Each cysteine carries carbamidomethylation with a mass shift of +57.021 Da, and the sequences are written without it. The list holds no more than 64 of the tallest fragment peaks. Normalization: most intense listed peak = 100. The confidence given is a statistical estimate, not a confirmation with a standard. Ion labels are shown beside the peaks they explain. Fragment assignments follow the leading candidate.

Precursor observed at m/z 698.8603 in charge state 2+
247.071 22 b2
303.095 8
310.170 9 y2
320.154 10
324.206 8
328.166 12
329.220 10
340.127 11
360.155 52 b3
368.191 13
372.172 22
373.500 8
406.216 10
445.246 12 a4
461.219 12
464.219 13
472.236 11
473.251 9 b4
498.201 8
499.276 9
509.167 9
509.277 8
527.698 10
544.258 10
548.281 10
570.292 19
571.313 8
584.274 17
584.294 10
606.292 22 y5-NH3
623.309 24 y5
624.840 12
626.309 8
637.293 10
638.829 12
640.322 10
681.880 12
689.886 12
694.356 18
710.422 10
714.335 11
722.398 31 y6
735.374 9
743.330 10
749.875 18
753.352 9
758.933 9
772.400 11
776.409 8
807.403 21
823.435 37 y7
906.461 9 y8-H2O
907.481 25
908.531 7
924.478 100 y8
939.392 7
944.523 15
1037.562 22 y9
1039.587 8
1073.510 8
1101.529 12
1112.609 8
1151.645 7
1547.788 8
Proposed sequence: MDLLTTVQANYK (confidence 99%)
Calculated monoisotopic mass: 1395.7068 Da
Precursor error: -0.5 ppm
Explained intensity: 37%
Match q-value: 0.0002
Order not fixed by the main ion series: M1-D2, Q8-N10, Y11-K12

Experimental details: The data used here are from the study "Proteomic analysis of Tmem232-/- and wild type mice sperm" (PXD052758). The sample was taken from Mus musculus. Recorded for this sample: material: sperm from caudal epididymis; time: 8 weeks old; multiplexed genotypes: Tmem232 knockout and wild type. Peptides were generated by digestion with trypsin. What were the spectra measured on? timsTOF Pro. Processing: isotope clusters collapsed and converted to charge 1; other peaks left as measured.